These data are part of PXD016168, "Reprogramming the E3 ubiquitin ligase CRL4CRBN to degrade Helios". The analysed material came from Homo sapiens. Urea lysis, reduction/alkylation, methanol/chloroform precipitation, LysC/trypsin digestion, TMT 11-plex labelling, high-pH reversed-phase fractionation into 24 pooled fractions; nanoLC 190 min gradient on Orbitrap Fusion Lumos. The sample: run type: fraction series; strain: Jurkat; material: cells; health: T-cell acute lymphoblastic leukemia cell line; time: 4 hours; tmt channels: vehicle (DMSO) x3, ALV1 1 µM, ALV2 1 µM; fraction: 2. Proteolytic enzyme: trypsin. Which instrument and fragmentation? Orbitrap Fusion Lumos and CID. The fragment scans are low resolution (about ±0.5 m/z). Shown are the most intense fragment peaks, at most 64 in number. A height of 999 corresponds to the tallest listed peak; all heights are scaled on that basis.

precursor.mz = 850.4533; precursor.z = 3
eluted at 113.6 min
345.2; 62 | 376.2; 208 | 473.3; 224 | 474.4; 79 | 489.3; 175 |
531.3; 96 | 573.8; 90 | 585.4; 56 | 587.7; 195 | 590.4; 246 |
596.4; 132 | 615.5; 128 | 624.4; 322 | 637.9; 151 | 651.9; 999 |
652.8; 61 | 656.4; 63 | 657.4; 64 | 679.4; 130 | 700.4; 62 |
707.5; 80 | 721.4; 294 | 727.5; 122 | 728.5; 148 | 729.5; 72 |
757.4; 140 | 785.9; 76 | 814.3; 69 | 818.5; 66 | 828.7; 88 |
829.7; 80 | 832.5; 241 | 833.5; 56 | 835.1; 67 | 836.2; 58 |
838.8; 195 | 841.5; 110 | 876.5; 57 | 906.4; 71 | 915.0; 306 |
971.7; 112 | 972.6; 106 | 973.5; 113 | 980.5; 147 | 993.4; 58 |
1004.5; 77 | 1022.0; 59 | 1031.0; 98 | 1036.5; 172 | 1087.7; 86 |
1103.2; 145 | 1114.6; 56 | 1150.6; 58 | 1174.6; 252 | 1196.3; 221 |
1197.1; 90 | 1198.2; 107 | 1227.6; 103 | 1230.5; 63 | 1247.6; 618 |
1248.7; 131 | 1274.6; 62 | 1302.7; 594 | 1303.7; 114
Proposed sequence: [TMT6plex]-DRFEVQGLQPNGEEMTLK[TMT6plex]
Confidence: confident, 99%
Mods: a TMT 6/10/11-plex tag on the N-terminus and a TMT 6/10/11-plex tag on K18; Calculated monoisotopic mass: 2548.3361 Da; Mass error: +0.8 ppm; Intensity explained: 70%; Cleavages seen: 13 of 17; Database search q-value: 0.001; Protein match: Ubiquitin-like modifier-activating enzyme 1 (UBA1, P22314); Position in protein: 956-973; Organism: Homo sapiens; Observed mass: 2548.338 Da; Peptide ends: one end was not made by the enzyme; Residues whose order the peaks leave open: R2-V5
Assignments:
b1: 345.2
y1: 376.2
a2: 473.3
y2: 489.3
b7^2: 531.3
b8^2: 587.7
y3: 590.4
y9-H2O^2: 615.5
y9^2: 624.4
b9^2: 651.9
y10-H2O^2: 679.4
b10^2: 700.4
y4: 721.4
b11^2: 757.4
b12^2: 785.9
y5-H2O: 832.5
b13-H2O^2: 841.5
b5: 876.5
b14^2: 915.0
b15^2: 980.5
b6: 1004.5
b16-H2O^2: 1022.0
b16^2: 1031.0
y7: 1036.5
b17^2: 1087.7
y17^2: 1103.2
y8: 1150.6
b8: 1174.6
y9-NH3: 1230.5
y9: 1247.6
y9 isotope: 1248.7
b9: 1302.7
b9 isotope: 1303.7